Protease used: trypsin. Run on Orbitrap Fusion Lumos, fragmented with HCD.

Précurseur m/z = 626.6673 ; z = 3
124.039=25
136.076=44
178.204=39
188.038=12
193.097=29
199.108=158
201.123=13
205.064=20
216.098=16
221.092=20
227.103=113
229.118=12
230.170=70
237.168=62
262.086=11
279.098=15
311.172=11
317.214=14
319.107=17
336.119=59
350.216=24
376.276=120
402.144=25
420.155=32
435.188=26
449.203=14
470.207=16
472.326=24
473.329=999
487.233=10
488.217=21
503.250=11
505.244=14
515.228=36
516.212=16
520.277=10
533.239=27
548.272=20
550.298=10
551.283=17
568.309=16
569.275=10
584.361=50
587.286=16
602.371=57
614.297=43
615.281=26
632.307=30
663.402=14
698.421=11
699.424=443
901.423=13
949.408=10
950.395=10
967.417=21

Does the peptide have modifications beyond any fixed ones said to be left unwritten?
Yes. Present: oxidation on M2 and a TMT 6/10/11-plex tag on K15.

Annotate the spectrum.
y1 at 376.276, y2 at 473.329, y2++ at 237.168, y3 at 602.371, y4 at 699.424, y4++ at 350.216, b2 at 205.064, b3 at 319.107, b4 at 420.155, b5 at 533.239, b6 at 632.307, b9 at 967.417, y3-H2O at 584.361, b4-H2O at 402.144, b5-H2O at 515.228, b5-NH3 at 516.212, b6-CH4SO at 568.309, b6-H2O at 614.297, b6-NH3 at 615.281, b9-H2O at 949.408, b9-NH3 at 950.395, a5 at 505.244, internal-GY-CO at 193.097, internal-PE-CO at 199.108, internal-DL-CO at 201.123, internal-NT at 216.098, internal-GY at 221.092, internal-PE at 227.103, internal-DL at 229.118, internal-M(ox)N at 262.086, internal-YD at 279.098, internal-GYD at 336.119, internal-VGYD at 435.188, internal-GYDL at 449.203, imm. Y at 136.076, cleaved tag at 230.170

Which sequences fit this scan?
GM(ox)NTLVGYDLVPEPK(tmt)
How sure: 0.99
Could also be: -